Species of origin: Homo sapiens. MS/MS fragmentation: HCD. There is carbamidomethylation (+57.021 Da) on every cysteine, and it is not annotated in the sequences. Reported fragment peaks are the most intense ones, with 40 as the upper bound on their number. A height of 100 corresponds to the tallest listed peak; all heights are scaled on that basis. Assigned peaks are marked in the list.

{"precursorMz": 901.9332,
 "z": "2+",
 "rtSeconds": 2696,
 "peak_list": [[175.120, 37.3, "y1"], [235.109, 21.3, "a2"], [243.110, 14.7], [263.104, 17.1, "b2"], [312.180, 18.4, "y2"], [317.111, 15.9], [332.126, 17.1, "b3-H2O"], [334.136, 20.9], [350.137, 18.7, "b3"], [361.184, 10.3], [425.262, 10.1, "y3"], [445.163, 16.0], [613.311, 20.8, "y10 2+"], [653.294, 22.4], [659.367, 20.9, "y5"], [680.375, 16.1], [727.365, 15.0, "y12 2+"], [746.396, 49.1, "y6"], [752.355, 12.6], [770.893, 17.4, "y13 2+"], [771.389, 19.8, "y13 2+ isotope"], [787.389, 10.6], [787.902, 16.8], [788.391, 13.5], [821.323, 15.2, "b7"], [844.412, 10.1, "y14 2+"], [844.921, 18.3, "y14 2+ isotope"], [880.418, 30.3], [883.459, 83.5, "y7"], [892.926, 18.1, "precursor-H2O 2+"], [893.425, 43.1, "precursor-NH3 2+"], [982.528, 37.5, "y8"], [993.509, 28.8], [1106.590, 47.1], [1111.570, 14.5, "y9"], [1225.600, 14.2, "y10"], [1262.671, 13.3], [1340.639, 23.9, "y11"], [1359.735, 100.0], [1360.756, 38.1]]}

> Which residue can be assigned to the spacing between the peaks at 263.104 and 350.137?
The peaks are 87.033 apart, matching serine (S) with residue mass 87.032.

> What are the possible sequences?
DFSLDNEVHSSFIHR
Probability correct: 0.99
Close rivals: none in contention

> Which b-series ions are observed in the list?
b2, b3 and b7.